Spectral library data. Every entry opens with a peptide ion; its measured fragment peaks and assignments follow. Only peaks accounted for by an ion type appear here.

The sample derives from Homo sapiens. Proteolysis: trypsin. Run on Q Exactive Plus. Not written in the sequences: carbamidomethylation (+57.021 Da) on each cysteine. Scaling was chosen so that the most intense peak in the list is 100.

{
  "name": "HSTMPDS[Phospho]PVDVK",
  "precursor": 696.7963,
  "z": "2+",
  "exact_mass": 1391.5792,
  "m_z": [129.101, 130.085, 147.112, 197.103, 207.087, 225.098, 228.169, 246.181, 308.134, 312.154, 326.144, 343.196, 361.207, 380.082, 411.222, 429.190, 439.176, 457.186, 525.223, 557.329, 626.350, 647.811, 691.231, 738.286, 838.427, 936.403, 969.473, 1049.439, 1070.507, 1157.544],
  "intensity": [57, 31, 68, 19, 44, 100, 9, 88, 29, 20, 19, 6, 45, 5, 5, 5, 33, 44, 8, 85, 51, 28, 34, 30, 87, 20, 29, 40, 39, 23],
  "annotation": ["y1-18", "y1-17", "y1", "a2", "b2-18", "b2", "y2-18", "y2", "b3-18", "PVD internal", "b3", "y3-18", "y3", "PDS[Phospho] internal", "PVDV internal", "a4", "b4-18", "b4", "b10-98^2", "y5", "y6-98", "p-98^2", "PDS[Phospho]PVD internal", "b7-98", "y8-98", "y8", "y9-98", "b10-98", "y10-98", "y11-98"]
}
Assignment confidence: confident, 99%

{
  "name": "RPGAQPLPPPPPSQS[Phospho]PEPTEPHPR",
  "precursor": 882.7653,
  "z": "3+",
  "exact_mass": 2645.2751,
  "m_z": [175.118, 199.106, 227.102, 272.171, 295.139, 304.168, 313.150, 354.174, 360.710, 417.216, 457.763, 506.286, 510.277, 530.264, 554.816, 607.329, 635.323, 692.419, 720.414, 769.371, 817.471, 833.426, 914.522, 963.940, 1011.572, 1059.521, 1292.710, 1343.627, 1420.765, 1440.677, 1489.794],
  "intensity": [6, 5, 6, 21, 8, 32, 12, 4, 32, 13, 58, 59, 22, 6, 10, 6, 5, 41, 100, 28, 15, 50, 13, 11, 16, 34, 6, 8, 5, 25, 12],
  "annotation": ["y1", "PT internal", "PE internal", "y2", "PSQ-18 internal", "b6^2", "PSQ internal", "PGAQ internal", "b7^2", "y7^2", "b9^2", "y4", "b5", "y9^2", "b11^2", "b6", "y5", "a7", "b7", "y14-98^2", "b8", "y7", "b9", "y17^2", "b10", "y9", "b13", "y12-98", "b14", "y13-98", "b15-98"]
}
Assignment confidence: confident, 99%

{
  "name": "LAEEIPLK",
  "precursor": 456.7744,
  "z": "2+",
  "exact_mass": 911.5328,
  "m_z": [129.101, 130.085, 147.112, 157.133, 183.149, 185.128, 211.143, 241.081, 259.091, 260.195, 330.128, 339.238, 357.248, 372.176, 470.332, 599.375, 728.416, 799.453],
  "intensity": [14, 7, 19, 38, 13, 18, 12, 1, 8, 9, 9, 3, 100, 3, 19, 7, 26, 29],
  "annotation": ["y1-18", "y1-17", "y1", "a2", "IP-28 internal", "b2", "IP internal", "EE-18 internal", "EE internal", "y2", "AEE internal", "y3-18", "y3", "EEI internal", "y4", "y5", "y6", "y7"]
}
Assignment confidence: confident, 99%